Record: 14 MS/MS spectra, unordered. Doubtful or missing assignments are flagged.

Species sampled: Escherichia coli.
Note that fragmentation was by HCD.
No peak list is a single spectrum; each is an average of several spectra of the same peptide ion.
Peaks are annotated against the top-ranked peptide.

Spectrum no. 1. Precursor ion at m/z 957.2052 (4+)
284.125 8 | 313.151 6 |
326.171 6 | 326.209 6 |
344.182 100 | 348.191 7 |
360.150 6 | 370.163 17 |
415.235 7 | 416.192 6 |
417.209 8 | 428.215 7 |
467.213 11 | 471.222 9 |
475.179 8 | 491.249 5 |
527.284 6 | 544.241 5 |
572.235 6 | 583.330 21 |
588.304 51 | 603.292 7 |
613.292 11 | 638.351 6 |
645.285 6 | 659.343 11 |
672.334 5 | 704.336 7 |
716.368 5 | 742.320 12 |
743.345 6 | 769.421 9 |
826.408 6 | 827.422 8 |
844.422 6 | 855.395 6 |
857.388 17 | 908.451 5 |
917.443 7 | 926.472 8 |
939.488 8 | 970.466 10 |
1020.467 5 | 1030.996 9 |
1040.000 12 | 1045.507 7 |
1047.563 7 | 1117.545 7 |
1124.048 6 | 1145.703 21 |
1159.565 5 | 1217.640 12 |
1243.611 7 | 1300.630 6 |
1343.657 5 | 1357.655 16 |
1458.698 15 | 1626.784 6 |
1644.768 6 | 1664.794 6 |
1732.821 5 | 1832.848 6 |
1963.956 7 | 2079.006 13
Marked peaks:
284.125	int DPA
313.151	y4-H2O
326.171	int LDP
348.191	b3
370.163	y5-H2O
417.209	b4-H2O
572.235	y7-H2O
603.292	b5-H2O
704.336	b6-H2O
742.320	y9-H2O
917.443	b18-NH3 2+
970.466	y11-H2O
1030.996	b20-H2O 2+
1040.000	b20 2+
1124.048	b22 2+
1458.698	y30-NH3 2+
1664.794	b17
1832.848	b18-H2O
1963.956	b19
2079.006	b20
Top hit: VFTSWTGGGAAASRLSDWLDPASTGAQFIDGLDSGGGTP [60%]

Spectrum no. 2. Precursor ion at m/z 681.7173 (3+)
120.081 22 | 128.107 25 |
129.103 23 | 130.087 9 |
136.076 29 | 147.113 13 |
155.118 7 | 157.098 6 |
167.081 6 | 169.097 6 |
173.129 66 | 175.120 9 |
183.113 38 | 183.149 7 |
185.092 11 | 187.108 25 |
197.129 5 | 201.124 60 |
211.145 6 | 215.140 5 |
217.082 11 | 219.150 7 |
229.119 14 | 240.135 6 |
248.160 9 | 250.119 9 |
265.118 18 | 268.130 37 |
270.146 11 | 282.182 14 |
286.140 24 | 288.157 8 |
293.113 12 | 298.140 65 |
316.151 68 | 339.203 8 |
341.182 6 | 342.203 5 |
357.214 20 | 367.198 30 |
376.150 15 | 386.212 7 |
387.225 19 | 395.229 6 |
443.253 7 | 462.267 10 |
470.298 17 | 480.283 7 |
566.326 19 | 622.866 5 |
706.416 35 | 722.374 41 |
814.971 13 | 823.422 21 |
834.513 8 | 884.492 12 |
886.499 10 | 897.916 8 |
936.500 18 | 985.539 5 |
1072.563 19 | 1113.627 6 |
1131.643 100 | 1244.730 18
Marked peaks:
120.081	immonium F
129.103	y1-H2O
130.087	y1-NH3
147.113	y1
157.098	int PS-CO
167.081	int PS-H2O
169.097	int PA
173.129	a2
183.113	b2-H2O
183.149	int LP-CO
185.092	int PS
197.129	int VP
201.124	b2
211.145	int LP
215.140	int TL
217.082	int TD
248.160	y2
268.130	int PST-H2O
282.182	int LPA
286.140	int PST
288.157	a3
298.140	b3-H2O
316.151	b3
395.229	y3
566.326	y10 2+
622.866	y11 2+
706.416	y6
814.971	y15 2+
834.513	y7
1113.627	y10-H2O
1131.643	y10
1244.730	y11
Top hit: VTDVPSTVLPAEKPTLFTK [99%]

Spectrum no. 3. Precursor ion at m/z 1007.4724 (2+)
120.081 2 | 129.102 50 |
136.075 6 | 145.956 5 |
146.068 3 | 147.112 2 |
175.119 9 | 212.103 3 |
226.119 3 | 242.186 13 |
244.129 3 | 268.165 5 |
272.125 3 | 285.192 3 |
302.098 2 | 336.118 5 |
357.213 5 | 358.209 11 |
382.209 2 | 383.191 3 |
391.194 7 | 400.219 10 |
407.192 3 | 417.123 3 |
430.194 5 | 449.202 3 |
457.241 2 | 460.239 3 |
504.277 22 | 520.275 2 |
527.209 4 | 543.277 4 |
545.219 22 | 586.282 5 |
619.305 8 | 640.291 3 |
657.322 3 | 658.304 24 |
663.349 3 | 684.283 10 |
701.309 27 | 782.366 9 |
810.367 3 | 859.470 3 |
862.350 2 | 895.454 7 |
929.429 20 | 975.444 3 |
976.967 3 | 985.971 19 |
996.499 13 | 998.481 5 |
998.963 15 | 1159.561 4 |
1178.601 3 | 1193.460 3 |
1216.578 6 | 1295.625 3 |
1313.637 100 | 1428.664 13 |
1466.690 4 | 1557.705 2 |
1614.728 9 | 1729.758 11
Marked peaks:
120.081	immonium F
129.102	y1-H2O
136.075	immonium Y
147.112	y1
244.129	a3
272.125	b3
358.209	y3
663.349	y6
859.470	y8
998.481	prec-H2O 2+
998.963	prec-NH3 2+
1178.601	y11
1466.690	y13
Top hit: VN(+0.98)GYIC(+57.02)QGFN(+0.98)PVASFPNK [90%]

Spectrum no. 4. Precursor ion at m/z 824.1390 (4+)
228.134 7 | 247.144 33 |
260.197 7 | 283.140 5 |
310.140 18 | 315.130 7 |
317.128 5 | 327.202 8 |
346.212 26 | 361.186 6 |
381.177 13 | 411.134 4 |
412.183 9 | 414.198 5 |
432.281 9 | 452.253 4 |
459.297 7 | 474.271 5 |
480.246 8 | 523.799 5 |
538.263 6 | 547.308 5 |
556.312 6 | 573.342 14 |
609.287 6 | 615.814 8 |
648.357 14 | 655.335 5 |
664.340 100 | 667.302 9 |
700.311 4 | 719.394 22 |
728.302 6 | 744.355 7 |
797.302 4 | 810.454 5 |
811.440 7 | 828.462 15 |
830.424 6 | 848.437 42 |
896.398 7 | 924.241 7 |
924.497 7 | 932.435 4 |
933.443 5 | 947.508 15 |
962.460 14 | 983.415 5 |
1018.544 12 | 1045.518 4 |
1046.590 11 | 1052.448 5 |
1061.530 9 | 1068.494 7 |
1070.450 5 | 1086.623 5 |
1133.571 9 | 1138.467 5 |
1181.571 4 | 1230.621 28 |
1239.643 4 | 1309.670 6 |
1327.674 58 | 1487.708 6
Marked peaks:
228.134	int IN
247.144	b2
260.197	y2
310.140	int PPD
317.128	int C(+57.02)GV
327.202	int VIN
346.212	b3
381.177	int PPDA
411.134	int SYC(+57.02)
432.281	y4
459.297	b4
474.271	int FVIN
480.246	int PPDAV
547.308	y5
556.312	b5-NH3
573.342	b5
609.287	int PPDAVE
615.814	y12 2+
648.357	y6
655.335	y13-H2O 2+
664.340	y13 2+
719.394	y7
744.355	y14 2+
810.454	b8-H2O
811.440	b8-NH3
828.462	b8
830.424	y8-H2O
848.437	y8
947.508	y9
1018.544	y10
1133.571	y11
1230.621	y12
1309.670	y13-H2O
1327.674	y13
1487.708	y14
Top hit: VFVINPGTPN(+0.98)AEC(+57.02)GVSYC(+57.02)PPDAVEATDTALK [99%]

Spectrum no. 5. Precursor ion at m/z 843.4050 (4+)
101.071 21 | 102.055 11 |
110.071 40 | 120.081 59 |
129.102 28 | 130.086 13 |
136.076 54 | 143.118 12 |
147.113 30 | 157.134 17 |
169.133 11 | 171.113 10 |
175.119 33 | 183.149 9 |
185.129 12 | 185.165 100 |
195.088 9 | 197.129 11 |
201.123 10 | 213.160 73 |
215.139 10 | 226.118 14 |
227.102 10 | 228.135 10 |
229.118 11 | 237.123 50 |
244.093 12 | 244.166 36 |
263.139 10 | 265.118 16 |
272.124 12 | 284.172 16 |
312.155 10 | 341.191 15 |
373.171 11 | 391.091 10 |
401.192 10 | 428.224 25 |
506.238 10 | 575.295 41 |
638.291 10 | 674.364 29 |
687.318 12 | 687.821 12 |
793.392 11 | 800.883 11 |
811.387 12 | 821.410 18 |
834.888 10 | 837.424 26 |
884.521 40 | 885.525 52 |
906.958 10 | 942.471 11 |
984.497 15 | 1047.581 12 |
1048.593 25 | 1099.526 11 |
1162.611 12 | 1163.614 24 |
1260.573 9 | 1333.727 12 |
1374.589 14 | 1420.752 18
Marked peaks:
101.071	immonium Q
110.071	immonium H
120.081	immonium F
129.102	y1-H2O
130.086	y1-NH3
136.076	immonium Y
143.118	int AV-CO
147.113	y1
157.134	int AL-CO
169.133	int PV-CO
171.113	int AV
185.129	int AL
185.165	a2
195.088	int GH
197.129	int PV
201.123	int LD-CO
213.160	b2
228.135	int VQ
229.118	int LD
244.093	int DGA
263.139	int YV
272.124	int VDG
284.172	y2
312.155	int PVD
341.191	y3
391.091	int DC(+57.02)D
428.224	y4
575.295	y5
674.364	y6
793.392	b15 2+
834.888	y14-H2O 2+
837.424	y7
906.958	b17 2+
942.471	b18 2+
984.497	y8
1099.526	y9
1374.589	y11
Top hit: VLVDGAQAVM(+15.99)HHPVDVQALDC(+57.02)DFYVFSGHK [90%]

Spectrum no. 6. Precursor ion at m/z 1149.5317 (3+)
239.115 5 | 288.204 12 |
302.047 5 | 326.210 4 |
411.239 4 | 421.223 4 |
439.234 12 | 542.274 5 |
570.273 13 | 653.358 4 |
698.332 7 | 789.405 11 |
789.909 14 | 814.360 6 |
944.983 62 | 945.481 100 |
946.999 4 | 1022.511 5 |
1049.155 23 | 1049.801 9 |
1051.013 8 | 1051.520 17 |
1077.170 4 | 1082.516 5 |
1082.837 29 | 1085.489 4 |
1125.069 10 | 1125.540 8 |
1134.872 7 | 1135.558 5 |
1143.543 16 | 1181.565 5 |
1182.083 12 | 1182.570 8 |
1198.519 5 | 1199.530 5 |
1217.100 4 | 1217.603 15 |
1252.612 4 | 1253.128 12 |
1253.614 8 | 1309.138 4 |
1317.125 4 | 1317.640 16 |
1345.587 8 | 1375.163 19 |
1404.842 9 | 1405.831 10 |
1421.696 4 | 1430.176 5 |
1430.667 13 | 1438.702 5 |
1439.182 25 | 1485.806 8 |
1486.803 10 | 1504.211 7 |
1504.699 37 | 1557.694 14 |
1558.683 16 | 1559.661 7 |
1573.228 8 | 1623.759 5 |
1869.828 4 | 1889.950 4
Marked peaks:
239.115	int TH
288.204	y2
411.239	a4
421.223	b4-H2O
439.234	b4
542.274	a5
570.273	b5
698.332	b6
789.405	y13 2+
789.909	y13 2+ iso1
944.983	y16 2+
945.481	y16 2+ iso1
1022.511	y8
1049.155	y27 3+
1051.013	y18 2+
1051.520	y18 2+ iso1
1082.837	y28 3+
1143.543	prec-H2O 3+
1182.083	y20 2+
1182.570	y20 2+ iso1
1199.530	b11
1217.603	y21 2+
1253.128	y22 2+
1253.614	y22 2+ iso1
1309.138	y23-NH3 2+
1317.640	y23 2+
1375.163	y24 2+
1421.696	y12
1430.176	y25-H2O 2+
1430.667	y25-NH3 2+
1439.182	y25 2+
1504.699	y26 2+
1558.683	b14
1559.661	b14 iso1
1573.228	y27 2+
1623.759	y28 2+
1869.828	b17
Top hit: TVTHMQDEAAN(+0.98)FPDPVDRAAQEEEFSLELR [85%]; TVTHMQDEAANFPDPVDRAAQ(+0.98)EEEFSLELR [10%]

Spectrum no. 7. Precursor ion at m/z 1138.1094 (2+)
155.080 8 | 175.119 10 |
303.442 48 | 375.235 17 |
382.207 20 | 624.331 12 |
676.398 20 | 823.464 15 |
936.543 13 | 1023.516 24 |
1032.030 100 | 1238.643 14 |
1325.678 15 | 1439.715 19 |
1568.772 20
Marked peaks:
155.080	int PG
175.119	y1
375.235	y3
382.207	int PGLN
624.331	int PGLNIE
676.398	y6
823.464	y7
936.543	y8
1023.516	y19-NH3 2+
1032.030	y19 2+
1238.643	y11
1325.678	y12
1439.715	y13
1568.772	y14
Top hit: VLPGLNIENSGNMLFSTISLR [99%]

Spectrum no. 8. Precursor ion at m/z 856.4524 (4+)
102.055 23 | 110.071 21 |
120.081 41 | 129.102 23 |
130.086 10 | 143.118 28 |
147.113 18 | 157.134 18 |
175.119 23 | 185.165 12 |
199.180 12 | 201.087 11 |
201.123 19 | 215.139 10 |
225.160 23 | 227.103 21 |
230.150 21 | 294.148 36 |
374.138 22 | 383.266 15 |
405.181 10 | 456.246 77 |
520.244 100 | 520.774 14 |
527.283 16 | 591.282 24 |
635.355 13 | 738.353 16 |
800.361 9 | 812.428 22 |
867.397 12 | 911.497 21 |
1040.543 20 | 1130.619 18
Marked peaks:
102.055	immonium E
110.071	immonium H
120.081	immonium F
129.102	y1-H2O
130.086	y1-NH3
143.118	a2
147.113	y1
201.087	int EA
201.123	int VT
215.139	int TL
227.103	int PE
230.150	y2-CH4SO
294.148	y2
374.138	int PEM(+15.99)
383.266	b4
405.181	y3-H2O
456.246	y4-CH4SO
520.244	y4
527.283	y5-CH4SO
591.282	y5
738.353	y6
812.428	b10
867.397	y7
911.497	b11
1040.543	b12
1130.619	y10-CH4SO
Top hit: VAVIGGGNSGVEAAIDLAGIVEHVTLLEFAPEM(+15.99)K [90%]

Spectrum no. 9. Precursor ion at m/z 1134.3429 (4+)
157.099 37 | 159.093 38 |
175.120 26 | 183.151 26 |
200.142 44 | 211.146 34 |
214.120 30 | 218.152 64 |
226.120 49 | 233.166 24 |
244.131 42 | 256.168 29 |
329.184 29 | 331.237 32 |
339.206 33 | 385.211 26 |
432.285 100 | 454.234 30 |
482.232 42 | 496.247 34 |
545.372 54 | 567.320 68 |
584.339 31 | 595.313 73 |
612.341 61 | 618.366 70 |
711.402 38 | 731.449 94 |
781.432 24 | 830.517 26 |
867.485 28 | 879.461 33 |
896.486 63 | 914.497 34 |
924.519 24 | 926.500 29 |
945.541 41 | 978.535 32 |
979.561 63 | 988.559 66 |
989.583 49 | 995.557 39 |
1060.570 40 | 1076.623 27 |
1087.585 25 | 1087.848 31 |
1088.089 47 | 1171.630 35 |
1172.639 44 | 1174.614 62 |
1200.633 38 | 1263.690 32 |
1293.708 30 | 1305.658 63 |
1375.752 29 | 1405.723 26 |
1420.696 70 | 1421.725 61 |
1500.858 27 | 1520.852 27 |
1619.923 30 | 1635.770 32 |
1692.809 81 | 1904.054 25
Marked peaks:
157.099	b2
159.093	immonium W
200.142	y2-H2O
214.120	int VN
218.152	y2
226.120	int PQ
244.131	int KD
256.168	b3
331.237	y3
339.206	int PQL
385.211	b4
432.285	y4
482.232	b5-NH3
545.372	y5
584.339	a6
595.313	b6-NH3
612.341	b6
711.402	b7
731.449	y6
830.517	y7
879.461	b9-NH3
896.486	b9
945.541	y8
978.535	b10-NH3
995.557	b10
1060.570	y9
1174.614	y10
1200.633	b23-NH3 2+
1305.658	y11
1420.696	y12
1635.770	y14
1692.809	y15
Top hit: VGVENLVNAVPQLKDIAN(+0.98)VKGEQVVNIGSQDMNDN(+0.98)VWLTLAK [55%]; VGVENLVNAVPQLKDIANVKGEQVVN(+0.98)IGSQDMNDN(+0.98)VWLTLAK [30%]

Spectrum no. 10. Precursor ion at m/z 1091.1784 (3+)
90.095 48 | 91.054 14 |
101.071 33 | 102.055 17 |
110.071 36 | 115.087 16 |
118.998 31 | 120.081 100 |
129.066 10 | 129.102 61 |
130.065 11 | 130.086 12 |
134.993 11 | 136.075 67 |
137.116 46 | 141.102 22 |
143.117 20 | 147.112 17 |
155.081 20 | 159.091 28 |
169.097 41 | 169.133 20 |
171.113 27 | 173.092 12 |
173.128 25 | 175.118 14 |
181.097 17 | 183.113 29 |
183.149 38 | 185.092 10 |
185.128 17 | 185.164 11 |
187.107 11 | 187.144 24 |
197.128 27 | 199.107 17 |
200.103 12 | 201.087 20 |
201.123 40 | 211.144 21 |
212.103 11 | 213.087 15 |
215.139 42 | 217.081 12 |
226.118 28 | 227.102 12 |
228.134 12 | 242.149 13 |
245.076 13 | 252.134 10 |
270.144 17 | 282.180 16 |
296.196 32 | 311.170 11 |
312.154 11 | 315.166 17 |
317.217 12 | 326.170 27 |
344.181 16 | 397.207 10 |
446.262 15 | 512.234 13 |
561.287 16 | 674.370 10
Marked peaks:
102.055	immonium E
120.081	immonium F
129.102	y1-H2O
130.086	y1-NH3
147.112	y1
173.128	a2
183.113	b2-H2O
201.123	b2
296.196	b3-H2O
317.217	y3
326.170	int PID
344.181	int TLE
397.207	int PIDA
446.262	y4
512.234	int PIDAD
561.287	y5
674.370	y6
Top hit: VTLELSGC(+57.02)PIDADGFCPMDKFDSVLN(+0.98)EAVK [60%]

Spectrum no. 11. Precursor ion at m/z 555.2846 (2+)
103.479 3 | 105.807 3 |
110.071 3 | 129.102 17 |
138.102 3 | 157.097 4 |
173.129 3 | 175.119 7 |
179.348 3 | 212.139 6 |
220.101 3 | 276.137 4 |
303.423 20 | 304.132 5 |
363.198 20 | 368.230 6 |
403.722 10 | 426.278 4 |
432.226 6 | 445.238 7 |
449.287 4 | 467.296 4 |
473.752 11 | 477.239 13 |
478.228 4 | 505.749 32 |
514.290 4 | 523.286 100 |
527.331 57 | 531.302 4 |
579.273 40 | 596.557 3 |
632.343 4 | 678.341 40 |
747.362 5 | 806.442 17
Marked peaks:
129.102	a2
157.097	b2
175.119	y1
276.137	a3
304.132	b3
363.198	y3
368.230	b4-CH4SO
403.722	y7 2+
432.226	b4
445.238	y8-CH4SO 2+
467.296	b5-CH4SO
473.752	y9-CH4SO 2+
477.239	y8 2+
478.228	y4
505.749	y9 2+
523.286	prec-CH4SO 2+
579.273	y5
632.343	b6
678.341	y6
747.362	b7
806.442	y7
Top hit: VGM(+15.99)KVTDSTR [99%]

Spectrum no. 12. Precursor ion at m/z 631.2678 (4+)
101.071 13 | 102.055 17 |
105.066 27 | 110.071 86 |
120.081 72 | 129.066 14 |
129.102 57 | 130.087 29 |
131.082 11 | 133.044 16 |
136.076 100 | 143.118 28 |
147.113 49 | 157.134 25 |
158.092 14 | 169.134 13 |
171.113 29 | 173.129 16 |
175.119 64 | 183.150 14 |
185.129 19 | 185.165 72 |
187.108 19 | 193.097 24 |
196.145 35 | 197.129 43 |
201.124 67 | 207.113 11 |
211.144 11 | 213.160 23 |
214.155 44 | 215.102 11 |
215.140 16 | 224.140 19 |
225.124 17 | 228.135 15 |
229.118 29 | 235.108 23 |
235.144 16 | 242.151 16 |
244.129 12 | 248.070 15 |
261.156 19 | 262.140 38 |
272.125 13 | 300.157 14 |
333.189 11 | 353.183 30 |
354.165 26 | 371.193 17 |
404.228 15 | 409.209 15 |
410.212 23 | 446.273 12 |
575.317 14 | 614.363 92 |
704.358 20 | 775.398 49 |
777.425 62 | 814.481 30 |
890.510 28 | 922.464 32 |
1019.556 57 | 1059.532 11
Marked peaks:
102.055	immonium E
110.071	immonium H
120.081	immonium F
133.044	immonium C(cam)
158.092	y1-NH3
175.119	y1
185.165	a2
213.160	b2
333.189	y3
446.273	y4
575.317	y5
704.358	y6
775.398	y7
922.464	y8
1059.532	y9
Top hit: VLSC(+57.02)GN(+0.98)GGSHC(+57.02)DAM(+15.99)HFAEELTGR [90%]

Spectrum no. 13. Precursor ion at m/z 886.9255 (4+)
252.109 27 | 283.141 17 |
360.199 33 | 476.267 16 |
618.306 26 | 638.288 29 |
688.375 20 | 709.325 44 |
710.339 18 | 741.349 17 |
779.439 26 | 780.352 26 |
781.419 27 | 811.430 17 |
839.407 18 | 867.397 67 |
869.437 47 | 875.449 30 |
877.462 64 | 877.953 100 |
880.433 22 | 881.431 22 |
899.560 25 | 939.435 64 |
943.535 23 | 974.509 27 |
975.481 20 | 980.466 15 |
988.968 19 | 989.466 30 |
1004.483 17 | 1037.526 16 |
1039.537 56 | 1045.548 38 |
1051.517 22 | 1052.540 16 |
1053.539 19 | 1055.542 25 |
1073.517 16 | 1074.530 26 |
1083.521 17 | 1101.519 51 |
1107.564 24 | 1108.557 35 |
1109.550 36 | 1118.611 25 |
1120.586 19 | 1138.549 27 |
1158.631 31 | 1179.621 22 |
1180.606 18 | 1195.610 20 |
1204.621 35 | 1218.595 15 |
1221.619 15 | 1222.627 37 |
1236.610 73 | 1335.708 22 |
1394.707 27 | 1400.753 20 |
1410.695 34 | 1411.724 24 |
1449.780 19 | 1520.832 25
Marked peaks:
283.141	b3-H2O
360.199	y3
618.306	y12 2+
638.288	y5
709.325	y6
710.339	y6 iso1
867.397	y8
939.435	b17 2+
988.968	b18 2+
989.466	b18 2+ iso1
1051.517	y10
1138.549	y11
Top hit: VNSM(+15.99)YQTAQPHVYAVGDVIGYPSLASAAYDQGR [90%]

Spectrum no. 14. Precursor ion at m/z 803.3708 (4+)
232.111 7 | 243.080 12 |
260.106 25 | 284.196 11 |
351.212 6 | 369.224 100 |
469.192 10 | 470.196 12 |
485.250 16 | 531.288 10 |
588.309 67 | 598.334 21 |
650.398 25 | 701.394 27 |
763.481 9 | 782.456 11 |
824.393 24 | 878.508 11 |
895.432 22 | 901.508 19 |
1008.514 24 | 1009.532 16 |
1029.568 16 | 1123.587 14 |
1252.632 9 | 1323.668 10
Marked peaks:
232.111	a2
260.106	b2
531.288	y4
588.309	y5
701.394	y6
901.508	y8
1029.568	y10
Top hit: VC(+57.02)PQDRLC(+57.02)EGSC(+57.02)TLNDEFGAVTIGNIER [90%]